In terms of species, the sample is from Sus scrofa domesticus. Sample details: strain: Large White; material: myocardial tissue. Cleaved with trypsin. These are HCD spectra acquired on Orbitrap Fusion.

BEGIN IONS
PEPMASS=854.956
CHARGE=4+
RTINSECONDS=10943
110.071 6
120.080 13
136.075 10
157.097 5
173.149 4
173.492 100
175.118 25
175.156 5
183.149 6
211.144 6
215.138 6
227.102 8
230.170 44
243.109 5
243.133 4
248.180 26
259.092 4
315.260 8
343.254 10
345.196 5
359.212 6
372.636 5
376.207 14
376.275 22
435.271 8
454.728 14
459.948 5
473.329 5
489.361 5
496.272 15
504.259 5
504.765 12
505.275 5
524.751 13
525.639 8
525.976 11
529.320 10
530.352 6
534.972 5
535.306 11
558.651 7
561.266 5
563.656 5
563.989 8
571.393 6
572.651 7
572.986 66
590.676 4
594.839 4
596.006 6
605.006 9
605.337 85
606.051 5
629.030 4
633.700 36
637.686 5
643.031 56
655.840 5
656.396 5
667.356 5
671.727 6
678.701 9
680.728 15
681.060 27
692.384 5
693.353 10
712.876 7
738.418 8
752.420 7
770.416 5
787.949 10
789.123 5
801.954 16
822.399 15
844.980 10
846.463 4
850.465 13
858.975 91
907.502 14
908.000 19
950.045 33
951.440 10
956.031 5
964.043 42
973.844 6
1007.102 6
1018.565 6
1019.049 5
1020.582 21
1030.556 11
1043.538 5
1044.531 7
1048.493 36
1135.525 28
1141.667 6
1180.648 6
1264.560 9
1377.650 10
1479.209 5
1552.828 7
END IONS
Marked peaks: 120.080 -> immonium F | 175.118 -> y1 | 183.149 -> int PL-CO | 211.144 -> int PL | 215.138 -> int LE-CO | 227.102 -> int PE | 230.170 -> whole tag | 243.133 -> int LE | 259.092 -> int EE | 345.196 -> b1 | 435.271 -> y3 | 524.751 -> y8 2+ | 534.972 -> b10 3+ | 561.266 -> b3 | 572.986 -> b11 3+ | 594.839 -> b6 2+ | 605.337 -> b12 3+ | 643.031 -> b13 3+ | 680.728 -> b14 3+ | 681.060 -> b14 3+ isotope | 693.353 -> y5 | 752.420 -> b9 2+ | 801.954 -> b10 2+ | 822.399 -> y6 | 858.975 -> b11 2+ | 907.502 -> b12 2+ | 908.000 -> b12 2+ isotope | 951.440 -> y7 | 964.043 -> b13 2+ | 1020.582 -> b14 2+ | 1048.493 -> y8 | 1135.525 -> y9 | 1264.560 -> y10 | 1377.650 -> y11
Interpretation: [TMT6plex]-DSENK[TMT6plex]RPAFVNPLILESPEEEELFR, 99%
Mods: a TMT 6/10/11-plex tag on the N-terminus and a TMT 6/10/11-plex tag on K5
Chemical formula: C147[13C]8H244N36[15N]2O48
Bonds covered: 17 of 24
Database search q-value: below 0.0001
Protein's organism: Sus scrofa
Order not fixed by the main ion series: S2-E3, N4-R6, P7-F9, L23-F24